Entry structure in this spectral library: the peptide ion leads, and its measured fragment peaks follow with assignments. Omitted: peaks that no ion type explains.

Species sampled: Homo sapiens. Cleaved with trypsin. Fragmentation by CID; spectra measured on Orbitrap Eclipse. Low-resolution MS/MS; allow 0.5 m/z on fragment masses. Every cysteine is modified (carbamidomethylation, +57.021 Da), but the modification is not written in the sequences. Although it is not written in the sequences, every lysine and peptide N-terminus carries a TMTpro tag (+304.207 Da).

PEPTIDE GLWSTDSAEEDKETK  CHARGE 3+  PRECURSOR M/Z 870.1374
1495.75,42 b11
1029.03,44 b13++
974.62,36 y12++
964.61,100 b6 or b12++
823.20,92 y9++
744.13,53 y7++
557.39,87 y4++
451.32,39 y1
Posterior probability: 0.99

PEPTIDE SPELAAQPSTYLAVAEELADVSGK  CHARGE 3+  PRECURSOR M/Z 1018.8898
1733.98,11 b14 iso1
1732.98,18 b14
1274.09,51 b22++
1265.34,13 b22-H2O++
1230.92,100 b21++
1123.76,56 b19++
1122.53,9 y8
1114.80,11 b19-H2O++
1087.98,29 b18++
1031.69,18 b17++
1002.59,19 b7 iso1
1001.56,84 b7
993.58,10 y7
967.21,11 b16++
902.72,26 b15++
880.50,24 y6
873.52,19 b6
867.12,37 b14++
817.56,20 b13++
809.50,41 y5
802.51,12 b5
782.08,9 b12++
731.38,9 b4
694.46,16 y4
596.36,12 y3 iso1
595.40,76 y3
508.35,63 y2
451.34,20 y1
Posterior probability: 0.99

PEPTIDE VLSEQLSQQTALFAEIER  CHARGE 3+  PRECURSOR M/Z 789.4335
1177.62,7 y10
1096.62,7 b17++
1061.65,9 b7
1049.57,12 y9
1032.31,22 b16++
975.68,15 b15++
974.58,13 b6
949.64,8 y8 iso1
948.57,17 y8
911.08,47 b14++
878.54,10 y7 iso1
877.50,31 y7
875.65,56 b13++
873.11,8 y15-H2O++
861.46,9 b5
802.11,32 b12++
764.34,43 y6
736.44,100 b11-H2O++
709.80,39 b10++
701.03,24 b10-H2O++
659.41,22 b9++
617.33,31 y5
546.30,30 y4
417.27,12 y3
Posterior probability: 0.99